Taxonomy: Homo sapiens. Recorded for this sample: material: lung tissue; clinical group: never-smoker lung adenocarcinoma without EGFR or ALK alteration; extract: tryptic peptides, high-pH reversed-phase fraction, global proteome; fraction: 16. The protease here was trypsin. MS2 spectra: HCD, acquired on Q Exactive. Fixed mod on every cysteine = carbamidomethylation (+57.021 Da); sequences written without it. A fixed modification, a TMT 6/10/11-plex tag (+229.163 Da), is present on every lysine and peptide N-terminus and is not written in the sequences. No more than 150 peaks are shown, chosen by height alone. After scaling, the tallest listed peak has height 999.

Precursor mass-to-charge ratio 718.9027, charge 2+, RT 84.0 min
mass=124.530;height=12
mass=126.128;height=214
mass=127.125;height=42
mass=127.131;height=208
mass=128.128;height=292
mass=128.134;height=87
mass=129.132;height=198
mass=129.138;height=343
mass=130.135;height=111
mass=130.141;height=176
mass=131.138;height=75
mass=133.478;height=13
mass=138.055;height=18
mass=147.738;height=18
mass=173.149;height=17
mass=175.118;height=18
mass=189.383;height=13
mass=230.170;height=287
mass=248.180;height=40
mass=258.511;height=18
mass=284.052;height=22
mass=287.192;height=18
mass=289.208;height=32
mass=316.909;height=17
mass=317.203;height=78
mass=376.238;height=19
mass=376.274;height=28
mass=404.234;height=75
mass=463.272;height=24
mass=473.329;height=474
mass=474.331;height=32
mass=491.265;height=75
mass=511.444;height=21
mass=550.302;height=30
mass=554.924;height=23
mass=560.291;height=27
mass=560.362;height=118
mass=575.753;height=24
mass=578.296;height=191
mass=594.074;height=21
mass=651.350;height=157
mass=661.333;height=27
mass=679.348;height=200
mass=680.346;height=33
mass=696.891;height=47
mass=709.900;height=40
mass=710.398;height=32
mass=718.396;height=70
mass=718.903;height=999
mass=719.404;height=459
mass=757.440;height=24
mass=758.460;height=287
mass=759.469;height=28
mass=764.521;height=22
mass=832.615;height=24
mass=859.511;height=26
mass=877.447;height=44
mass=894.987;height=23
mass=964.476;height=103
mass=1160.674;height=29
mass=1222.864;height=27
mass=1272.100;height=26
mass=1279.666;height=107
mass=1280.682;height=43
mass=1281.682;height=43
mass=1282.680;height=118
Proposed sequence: SSSSTPTSPK
Reliability: 99%
Modified residues: only the fixed ones | Molecular formula: C55[13C]8H107N13[15N]2O22 | Theoretical neutral mass: 1435.7924 Da | Backbone bonds with an ion: 8 of 9 | Source protein: F-actin-uncapping protein LRRC16A (CARMIL1, Q5VZK9) | Residues: 1247-1256 | Species: Homo sapiens | Measured neutral mass: 1435.791 Da
Identified fragments: 126.128 [tag reporter]; 127.125 [tag reporter]; 127.131 [tag reporter]; 128.128 [tag reporter]; 128.134 [tag reporter]; 129.132 [tag reporter]; 129.138 [tag reporter]; 130.135 [tag reporter]; 130.141 [tag reporter]; 131.138 [tag reporter]; 230.170 [tag ion]; 289.208 [a1]; 317.203 [b1]; 376.238 [a2]; 376.274 [y1]; 404.234 [b2]; 463.272 [a3]; 473.329 [y2]; 474.331 [y2 iso1]; 491.265 [b3]; 550.302 [a4]; 560.291 [b4-H2O]; 560.362 [y3]; 578.296 [b4]; 651.350 [a5]; 661.333 [b5-H2O]; 679.348 [b5]; 680.346 [b5 iso1]; 709.900 [parent-H2O++]; 710.398 [parent-H2O++ iso1]; 718.903 [parent++]; 719.404 [parent++ iso1]; 758.460 [y5]; 759.469 [y5 iso1]; 859.511 [y6]; 877.447 [b7]; 964.476 [b8]